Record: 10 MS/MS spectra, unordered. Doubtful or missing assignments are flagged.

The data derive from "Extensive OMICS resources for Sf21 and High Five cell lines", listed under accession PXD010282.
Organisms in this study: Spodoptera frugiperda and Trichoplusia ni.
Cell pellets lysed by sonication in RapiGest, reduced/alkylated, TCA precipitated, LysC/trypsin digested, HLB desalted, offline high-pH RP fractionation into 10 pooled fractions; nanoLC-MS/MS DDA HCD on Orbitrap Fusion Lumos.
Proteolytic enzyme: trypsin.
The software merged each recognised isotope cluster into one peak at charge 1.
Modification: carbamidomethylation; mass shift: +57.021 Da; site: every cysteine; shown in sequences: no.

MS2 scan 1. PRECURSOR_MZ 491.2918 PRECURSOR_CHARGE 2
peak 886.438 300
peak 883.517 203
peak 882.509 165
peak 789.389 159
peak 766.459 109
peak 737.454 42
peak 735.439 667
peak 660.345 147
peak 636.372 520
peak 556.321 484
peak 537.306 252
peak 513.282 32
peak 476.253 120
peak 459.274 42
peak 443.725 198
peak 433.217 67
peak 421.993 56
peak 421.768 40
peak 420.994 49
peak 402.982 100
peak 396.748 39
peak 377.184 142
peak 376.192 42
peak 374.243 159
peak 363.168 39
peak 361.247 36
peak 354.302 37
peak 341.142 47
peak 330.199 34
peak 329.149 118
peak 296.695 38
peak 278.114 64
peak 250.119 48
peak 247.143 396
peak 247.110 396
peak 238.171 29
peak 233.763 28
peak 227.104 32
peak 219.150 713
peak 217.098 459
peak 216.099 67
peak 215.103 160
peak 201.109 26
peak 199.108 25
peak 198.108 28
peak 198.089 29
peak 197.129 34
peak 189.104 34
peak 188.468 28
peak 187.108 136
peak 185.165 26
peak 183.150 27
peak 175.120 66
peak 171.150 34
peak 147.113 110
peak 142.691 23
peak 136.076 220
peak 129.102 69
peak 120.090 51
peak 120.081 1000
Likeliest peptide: VFVVYNIK
Certainty: 0.95
Modifications: none
Protein match: tRNA (34-2'-O)-methyltransferase regulator WDR6 (LOC113500277, A0A7E5W840)
Organism: Trichoplusia ni
Peaks accounted for:
- y1, 147.113
- y3, 374.243
- y4, 537.306
- y5, 636.372
- y6, 735.439
- y7, 882.509
- b2, 247.143
- y1-H2O, 129.102
- a2, 219.150
- internal-YN-CO, 250.119
- internal-YN, 278.114
- internal-VYN, 377.184
- internal-VVYN, 476.253
- imm F, 120.081
- imm Y, 136.076

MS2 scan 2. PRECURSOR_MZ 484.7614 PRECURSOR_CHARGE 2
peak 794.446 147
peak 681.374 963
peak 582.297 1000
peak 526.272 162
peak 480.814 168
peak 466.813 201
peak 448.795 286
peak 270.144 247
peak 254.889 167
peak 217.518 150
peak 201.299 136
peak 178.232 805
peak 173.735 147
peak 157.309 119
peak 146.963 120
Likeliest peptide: SSLVSHGGPK
Certainty: 0.90
Modifications: none
Protein match: Cytoplasmic dynein 1 intermediate chain isoform X1 (LOC113501446, A0A7E5WDY2)
Organism: Trichoplusia ni
Peaks accounted for:
- y6, 582.297
- y7, 681.374
- y8, 794.446
- b3-H2O, 270.144

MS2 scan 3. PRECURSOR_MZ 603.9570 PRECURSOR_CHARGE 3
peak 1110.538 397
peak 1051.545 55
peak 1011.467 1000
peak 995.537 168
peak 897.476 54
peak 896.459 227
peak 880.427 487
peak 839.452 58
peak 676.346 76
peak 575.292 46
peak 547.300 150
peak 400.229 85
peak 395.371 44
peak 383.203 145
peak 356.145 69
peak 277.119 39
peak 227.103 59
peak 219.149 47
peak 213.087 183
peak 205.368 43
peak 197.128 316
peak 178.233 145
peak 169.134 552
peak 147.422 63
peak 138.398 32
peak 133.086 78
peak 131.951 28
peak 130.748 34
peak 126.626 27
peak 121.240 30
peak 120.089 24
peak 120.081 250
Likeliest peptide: unidentified

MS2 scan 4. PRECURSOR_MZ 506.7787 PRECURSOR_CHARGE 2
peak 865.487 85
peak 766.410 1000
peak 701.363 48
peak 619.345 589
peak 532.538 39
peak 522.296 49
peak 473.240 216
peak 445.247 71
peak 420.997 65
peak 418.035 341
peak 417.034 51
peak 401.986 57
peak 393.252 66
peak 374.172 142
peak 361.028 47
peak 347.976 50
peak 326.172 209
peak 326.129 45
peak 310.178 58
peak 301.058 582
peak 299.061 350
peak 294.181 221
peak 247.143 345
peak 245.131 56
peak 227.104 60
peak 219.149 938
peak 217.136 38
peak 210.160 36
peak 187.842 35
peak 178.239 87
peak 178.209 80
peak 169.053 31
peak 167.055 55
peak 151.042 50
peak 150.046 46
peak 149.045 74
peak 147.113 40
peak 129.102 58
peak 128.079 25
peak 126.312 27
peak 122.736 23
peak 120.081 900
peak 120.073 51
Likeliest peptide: FVFPEVFK
Certainty: 0.98
Modifications: none
Protein match: Protein toll-like (LOC113491662, A0A7E5V8F8)
Organism: Trichoplusia ni
Peaks accounted for:
- y1, 147.113
- y2, 294.181
- y3, 393.252
- y4, 522.296
- y5, 619.345
- y5++, 310.178
- y6, 766.410
- y7, 865.487
- b2, 247.143
- y1-H2O, 129.102
- b6-H2O, 701.363
- a2, 219.149
- internal-FP-CO, 217.136
- internal-PE, 227.104
- internal-FP, 245.131
- internal-PEV, 326.172
- internal-FPE, 374.172
- internal-VFPE, 473.240
- imm F, 120.081

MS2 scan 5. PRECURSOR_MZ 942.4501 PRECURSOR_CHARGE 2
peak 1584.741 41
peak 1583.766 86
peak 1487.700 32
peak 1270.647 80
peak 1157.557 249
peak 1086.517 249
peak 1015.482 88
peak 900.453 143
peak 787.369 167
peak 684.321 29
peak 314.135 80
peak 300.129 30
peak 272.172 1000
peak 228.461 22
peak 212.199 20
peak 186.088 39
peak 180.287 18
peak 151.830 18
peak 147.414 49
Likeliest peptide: no reliable match

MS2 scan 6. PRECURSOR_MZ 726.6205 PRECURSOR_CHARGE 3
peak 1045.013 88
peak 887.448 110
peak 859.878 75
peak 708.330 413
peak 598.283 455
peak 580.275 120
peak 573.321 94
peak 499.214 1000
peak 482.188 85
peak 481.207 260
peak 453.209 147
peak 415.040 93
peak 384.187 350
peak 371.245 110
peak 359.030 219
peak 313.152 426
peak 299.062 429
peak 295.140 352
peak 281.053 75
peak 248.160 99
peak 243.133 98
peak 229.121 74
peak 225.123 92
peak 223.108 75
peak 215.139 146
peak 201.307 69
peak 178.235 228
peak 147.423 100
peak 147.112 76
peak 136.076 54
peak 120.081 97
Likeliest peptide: unidentified

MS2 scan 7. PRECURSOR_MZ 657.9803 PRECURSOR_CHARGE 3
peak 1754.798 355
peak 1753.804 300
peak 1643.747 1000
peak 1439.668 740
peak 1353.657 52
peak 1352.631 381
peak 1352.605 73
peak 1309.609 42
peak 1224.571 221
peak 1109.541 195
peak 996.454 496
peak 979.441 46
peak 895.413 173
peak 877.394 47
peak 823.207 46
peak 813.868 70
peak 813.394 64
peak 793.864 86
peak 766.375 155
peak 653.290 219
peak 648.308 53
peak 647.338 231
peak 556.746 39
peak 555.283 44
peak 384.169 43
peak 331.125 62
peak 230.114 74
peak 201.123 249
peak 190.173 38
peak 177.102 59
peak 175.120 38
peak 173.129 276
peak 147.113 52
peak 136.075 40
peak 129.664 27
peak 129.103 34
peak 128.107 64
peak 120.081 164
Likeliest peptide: unknown

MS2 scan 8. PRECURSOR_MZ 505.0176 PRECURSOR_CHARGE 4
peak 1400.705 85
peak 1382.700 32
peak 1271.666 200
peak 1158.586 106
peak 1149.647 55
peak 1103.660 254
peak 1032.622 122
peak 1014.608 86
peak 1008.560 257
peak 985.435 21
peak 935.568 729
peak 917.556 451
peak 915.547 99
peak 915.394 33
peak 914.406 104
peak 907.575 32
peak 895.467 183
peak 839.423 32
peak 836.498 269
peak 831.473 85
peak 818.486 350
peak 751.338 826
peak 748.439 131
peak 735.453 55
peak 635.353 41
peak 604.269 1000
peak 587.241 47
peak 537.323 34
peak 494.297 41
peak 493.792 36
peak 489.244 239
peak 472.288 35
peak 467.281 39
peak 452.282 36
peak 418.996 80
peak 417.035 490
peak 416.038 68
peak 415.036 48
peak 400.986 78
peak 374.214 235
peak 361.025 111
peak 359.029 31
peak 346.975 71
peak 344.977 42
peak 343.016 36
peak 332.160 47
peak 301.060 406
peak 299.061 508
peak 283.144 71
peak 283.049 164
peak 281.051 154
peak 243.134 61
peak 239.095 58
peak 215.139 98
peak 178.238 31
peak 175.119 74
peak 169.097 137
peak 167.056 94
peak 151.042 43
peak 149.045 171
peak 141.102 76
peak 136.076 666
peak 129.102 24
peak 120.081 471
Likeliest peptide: no confident match

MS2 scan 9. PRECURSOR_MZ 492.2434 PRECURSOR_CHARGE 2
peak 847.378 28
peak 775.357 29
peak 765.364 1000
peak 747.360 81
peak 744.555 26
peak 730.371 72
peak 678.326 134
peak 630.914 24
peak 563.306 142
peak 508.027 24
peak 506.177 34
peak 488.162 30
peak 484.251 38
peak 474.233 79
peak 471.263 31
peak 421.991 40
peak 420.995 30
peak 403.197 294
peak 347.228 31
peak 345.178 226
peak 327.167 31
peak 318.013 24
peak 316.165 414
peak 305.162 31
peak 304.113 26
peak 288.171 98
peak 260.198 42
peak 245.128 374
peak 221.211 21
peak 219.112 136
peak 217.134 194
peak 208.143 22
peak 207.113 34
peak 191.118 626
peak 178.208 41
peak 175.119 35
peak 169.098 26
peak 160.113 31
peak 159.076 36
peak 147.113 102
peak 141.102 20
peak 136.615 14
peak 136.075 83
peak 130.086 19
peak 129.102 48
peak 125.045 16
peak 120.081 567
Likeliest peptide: no peptide assigned

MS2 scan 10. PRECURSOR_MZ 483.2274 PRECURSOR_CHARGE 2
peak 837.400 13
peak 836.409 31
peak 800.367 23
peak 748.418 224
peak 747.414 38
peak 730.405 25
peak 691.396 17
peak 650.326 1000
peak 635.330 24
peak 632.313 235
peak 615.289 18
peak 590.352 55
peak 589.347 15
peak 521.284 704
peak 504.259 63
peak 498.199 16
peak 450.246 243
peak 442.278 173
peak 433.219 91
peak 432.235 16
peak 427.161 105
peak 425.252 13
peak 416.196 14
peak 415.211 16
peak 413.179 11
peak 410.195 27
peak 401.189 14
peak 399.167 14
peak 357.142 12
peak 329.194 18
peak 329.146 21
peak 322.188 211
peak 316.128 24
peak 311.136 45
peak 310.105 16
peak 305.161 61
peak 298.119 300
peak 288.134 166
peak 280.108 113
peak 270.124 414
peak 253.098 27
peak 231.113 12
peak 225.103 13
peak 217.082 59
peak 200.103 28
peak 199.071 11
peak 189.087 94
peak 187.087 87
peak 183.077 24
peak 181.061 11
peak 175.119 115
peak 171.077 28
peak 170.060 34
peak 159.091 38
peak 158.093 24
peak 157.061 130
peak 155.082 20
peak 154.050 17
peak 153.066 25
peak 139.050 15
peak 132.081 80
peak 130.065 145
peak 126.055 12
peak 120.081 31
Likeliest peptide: EWEAQFR
Certainty: 0.98
Modifications: none
Peaks accounted for:
- y1, 175.119
- y2, 322.188
- y3, 450.246
- y4, 521.284
- y5, 650.326
- y6, 836.409
- b2, 316.128
- y1-NH3, 158.093
- y2-NH3, 305.161
- y3-H2O, 432.235
- y3-NH3, 433.219
- y4-NH3, 504.259
- y5-H2O, 632.313
- y6-NH3++, 410.195
- b2-H2O, 298.119
- b3-H2O, 427.161
- b4-H2O, 498.199
- a2, 288.134
- internal-AQ, 200.103
- internal-EAQ-H2O, 311.136
- internal-EAQ, 329.146
- imm F, 120.081
- imm W, 159.091